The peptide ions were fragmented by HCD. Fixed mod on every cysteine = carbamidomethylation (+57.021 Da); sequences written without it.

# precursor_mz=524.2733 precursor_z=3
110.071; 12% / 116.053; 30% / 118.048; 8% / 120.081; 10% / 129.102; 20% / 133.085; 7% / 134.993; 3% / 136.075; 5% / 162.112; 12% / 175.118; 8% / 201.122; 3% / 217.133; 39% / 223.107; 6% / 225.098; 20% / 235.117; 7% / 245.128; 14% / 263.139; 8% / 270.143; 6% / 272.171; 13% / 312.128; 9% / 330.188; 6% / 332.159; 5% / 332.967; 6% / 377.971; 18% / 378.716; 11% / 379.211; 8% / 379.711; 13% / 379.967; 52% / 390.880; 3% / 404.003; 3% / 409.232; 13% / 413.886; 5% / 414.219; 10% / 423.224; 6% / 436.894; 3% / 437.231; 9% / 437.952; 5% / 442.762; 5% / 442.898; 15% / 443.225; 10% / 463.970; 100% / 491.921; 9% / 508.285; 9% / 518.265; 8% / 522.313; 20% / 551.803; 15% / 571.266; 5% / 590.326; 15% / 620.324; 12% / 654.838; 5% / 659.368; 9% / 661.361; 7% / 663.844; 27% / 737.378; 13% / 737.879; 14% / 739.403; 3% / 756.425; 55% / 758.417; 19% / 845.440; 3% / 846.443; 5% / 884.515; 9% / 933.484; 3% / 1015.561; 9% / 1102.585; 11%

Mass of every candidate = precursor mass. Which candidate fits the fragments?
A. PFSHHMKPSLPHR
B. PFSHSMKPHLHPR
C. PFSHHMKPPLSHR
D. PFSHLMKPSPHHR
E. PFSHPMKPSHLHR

PFSHSMKPHLHPR (B).

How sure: 99%
Ion assignments: immonium H = 110.071, immonium F = 120.081, y1 = 175.118, a2 = 217.133, int(SH) = 225.098, b4(2+) = 235.117, b2 = 245.128, y2 = 272.171, int(SHS) = 312.128, y5(2+) = 330.188, b3 = 332.159, y6(2+) = 378.716, y3 = 409.232, y10(3+) = 413.886, y7(2+) = 442.762, y11(3+) = 442.898, y12(3+) = 491.921, y8(2+) = 508.285, precursor-18(3+) = 518.265, y4 = 522.313, y9(2+) = 551.803, y10(2+) = 620.324, y11-18(2+) = 654.838, y5 = 659.368, y11(2+) = 663.844, y12(2+) = 737.378, y12(2+) M+1 = 737.879, y6-17 = 739.403, y6 = 756.425, y7 = 884.515, y8 = 1015.561, y9 = 1102.585